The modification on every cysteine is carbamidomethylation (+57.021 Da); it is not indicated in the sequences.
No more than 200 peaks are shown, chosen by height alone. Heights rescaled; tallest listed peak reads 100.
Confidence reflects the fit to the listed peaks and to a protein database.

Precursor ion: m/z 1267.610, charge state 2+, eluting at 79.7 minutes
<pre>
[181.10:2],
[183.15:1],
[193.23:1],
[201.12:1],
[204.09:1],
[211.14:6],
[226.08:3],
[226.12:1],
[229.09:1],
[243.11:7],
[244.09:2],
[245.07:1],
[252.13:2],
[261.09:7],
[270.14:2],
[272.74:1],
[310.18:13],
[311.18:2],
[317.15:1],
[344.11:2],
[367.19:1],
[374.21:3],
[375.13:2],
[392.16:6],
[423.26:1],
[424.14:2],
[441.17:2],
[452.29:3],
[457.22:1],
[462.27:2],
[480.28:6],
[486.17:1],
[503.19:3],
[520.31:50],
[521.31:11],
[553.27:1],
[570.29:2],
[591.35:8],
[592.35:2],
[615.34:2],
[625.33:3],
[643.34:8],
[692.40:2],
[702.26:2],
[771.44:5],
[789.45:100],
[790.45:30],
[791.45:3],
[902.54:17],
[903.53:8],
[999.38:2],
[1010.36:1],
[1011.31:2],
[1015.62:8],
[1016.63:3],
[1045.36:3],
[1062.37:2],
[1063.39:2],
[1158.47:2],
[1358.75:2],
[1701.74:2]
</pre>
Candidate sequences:
- MENQSENNDIDEVIIPTAPLYK via the M+1 peak (0.90)
PTMs: none; Molecular formula: C109H173N27O40S; Species: Homo sapiens; Precursor neutral mass: 2533.205 Da (M+1 peak)
Assignments:
mz,ion
310.18,y2 +YK
423.26,y3 +L
520.31,y4 +P
591.35,y5 +A
692.40,y6 +T
789.45,y7 +P
902.54,y8 +I
1015.62,y9 +I
1358.75,y12 +DEV
261.09,b2 +ME
375.13,b3 +N
503.19,b4 +Q
1062.37,b9
771.44,y7-H2O
486.17,b4-NH3
1045.36,b9-NH3
183.15,internal IP-CO
211.14,internal IP
226.08,internal EN-H2O
229.09,internal NN
243.11,internal NQ
244.09,internal EN
245.07,internal DE
252.13,internal PTA-H2O
270.14,internal PTA
374.21,internal PLY
480.28,internal PTAPL
643.34,internal PTAPLY
311.18,y2 M+1
521.31,y4 M+1
592.35,y5 M+1
790.45,y7 M+1
791.45,y7 M+2

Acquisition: Sample from Homo sapiens. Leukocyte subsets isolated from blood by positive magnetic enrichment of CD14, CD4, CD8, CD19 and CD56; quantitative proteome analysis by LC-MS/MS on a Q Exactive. Sample conditions: clinical group: rheumatoid arthritis; material: CD14+ monocytes; treatment: tocilizumab; time: 4 months; method: LC-MS/MS Q Exactive. The protease used was trypsin. Precursors were fragmented using HCD.